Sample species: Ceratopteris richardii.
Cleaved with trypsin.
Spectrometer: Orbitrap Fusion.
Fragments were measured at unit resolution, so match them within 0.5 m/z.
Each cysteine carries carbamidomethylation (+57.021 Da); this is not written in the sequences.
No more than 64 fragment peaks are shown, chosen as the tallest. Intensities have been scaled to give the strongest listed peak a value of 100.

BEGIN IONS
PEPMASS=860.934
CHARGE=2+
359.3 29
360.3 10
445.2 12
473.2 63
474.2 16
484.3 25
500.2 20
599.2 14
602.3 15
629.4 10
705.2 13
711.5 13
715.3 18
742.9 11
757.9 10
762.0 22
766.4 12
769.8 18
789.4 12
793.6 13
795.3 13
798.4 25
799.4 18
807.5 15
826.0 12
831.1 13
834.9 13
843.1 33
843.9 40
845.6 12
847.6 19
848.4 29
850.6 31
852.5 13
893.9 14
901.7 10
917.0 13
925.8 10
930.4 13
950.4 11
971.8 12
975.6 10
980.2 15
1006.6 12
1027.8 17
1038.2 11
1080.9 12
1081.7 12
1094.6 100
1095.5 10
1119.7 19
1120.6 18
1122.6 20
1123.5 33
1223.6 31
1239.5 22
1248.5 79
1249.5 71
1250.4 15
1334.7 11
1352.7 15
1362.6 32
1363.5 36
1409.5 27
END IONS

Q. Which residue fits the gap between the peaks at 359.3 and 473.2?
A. A difference of 113.9 is observed; it matches asparagine (N), residue mass 114.0.

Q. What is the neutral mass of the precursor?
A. With 1.00728 as the proton mass, (m/z − 1.00728) × 2 = 1719.853 Da.

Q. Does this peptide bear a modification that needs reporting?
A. Yes, report oxidation on M9.

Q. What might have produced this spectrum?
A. DAIEAVFLM(+15.99)IENPSR (secure)

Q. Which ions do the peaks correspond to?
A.
  1248.5 b11
  1249.5 b11+i
  473.2 y4
  1362.6 b12
  359.3 y3
  500.2 b5
  1122.6 y9
  1119.7 b10
  715.3 y6
  474.2 y4+i
  602.3 y5
  599.2 b6
  711.5 y12^2
  1334.7 a12
  360.3 y3+i
  975.6 y8

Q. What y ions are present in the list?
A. y3, y4, y5, y6, y8, y9 and y12.